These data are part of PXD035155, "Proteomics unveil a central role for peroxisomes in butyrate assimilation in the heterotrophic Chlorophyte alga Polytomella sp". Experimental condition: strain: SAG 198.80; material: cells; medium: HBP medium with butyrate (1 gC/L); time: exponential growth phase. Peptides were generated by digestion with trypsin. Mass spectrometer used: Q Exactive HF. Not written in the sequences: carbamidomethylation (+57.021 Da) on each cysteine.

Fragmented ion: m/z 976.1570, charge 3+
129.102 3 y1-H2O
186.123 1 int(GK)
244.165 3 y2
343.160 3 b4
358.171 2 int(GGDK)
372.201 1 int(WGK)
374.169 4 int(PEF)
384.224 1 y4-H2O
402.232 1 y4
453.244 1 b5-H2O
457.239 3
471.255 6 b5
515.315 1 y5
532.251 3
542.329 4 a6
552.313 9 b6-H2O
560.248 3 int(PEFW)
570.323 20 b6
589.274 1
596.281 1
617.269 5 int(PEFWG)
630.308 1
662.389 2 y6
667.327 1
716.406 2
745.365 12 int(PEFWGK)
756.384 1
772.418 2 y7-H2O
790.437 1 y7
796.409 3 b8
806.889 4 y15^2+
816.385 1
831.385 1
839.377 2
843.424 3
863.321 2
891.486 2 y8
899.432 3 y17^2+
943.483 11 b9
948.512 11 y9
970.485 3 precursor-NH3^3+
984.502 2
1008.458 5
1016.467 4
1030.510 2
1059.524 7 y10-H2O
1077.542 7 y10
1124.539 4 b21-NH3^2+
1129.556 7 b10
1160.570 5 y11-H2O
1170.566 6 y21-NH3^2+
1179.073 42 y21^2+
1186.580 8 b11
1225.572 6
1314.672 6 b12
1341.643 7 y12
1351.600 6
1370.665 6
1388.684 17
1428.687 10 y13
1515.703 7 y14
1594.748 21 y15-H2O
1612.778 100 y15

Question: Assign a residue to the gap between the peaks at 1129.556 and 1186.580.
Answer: Between the peaks lies a gap of 57.024, matching glycine (G), for which the residue mass is 57.021.

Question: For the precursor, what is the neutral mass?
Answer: First m/z − 1.00728, then × 3: 2925.449 Da.

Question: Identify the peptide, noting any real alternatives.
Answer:
#1 IGGDKVPEFWGKPSSYTEGTQFLGTPK (0.99)

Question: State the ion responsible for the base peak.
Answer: m/z 1612.778 is identified as y15, representing the last 15 residues (PSSYTEGTQFLGTPK), charge 1+.